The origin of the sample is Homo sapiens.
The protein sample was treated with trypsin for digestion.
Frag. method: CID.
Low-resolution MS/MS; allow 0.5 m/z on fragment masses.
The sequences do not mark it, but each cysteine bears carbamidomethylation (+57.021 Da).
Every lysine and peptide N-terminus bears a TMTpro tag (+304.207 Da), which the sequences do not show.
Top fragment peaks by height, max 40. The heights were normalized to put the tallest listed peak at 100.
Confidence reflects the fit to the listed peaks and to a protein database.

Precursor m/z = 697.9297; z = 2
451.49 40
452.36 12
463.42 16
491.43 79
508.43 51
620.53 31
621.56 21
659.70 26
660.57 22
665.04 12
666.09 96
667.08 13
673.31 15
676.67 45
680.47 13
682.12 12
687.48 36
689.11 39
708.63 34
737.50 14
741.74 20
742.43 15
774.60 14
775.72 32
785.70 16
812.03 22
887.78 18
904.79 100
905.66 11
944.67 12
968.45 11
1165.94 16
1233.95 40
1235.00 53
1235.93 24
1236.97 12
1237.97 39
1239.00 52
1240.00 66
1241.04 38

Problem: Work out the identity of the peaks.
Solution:
  451.49 y1
  508.43 y2
  621.56 y3
  708.63 y4
  904.79 y6
  491.43 b2
  687.48 b4
  774.60 b5
  944.67 b7
  463.42 a2
  887.78 b6 or y6-NH3
  689.11 precursor-H2O++
  452.36 y1 13C
  905.66 y6 13C

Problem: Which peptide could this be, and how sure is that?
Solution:
#1 GEPVSLGK | 99%

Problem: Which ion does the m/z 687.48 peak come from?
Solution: Ion b4 is the peak at m/z 687.48: the first 4 residues (GEPV), charge 1+.

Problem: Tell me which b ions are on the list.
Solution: b2, b4, b5 and b7.

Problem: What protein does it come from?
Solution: G protein-regulated inducer of neurite outgrowth 1 (GPRIN1, Q7Z2K8), residues 686 to 693.

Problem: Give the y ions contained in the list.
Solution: y1, y2, y3, y4 and y6.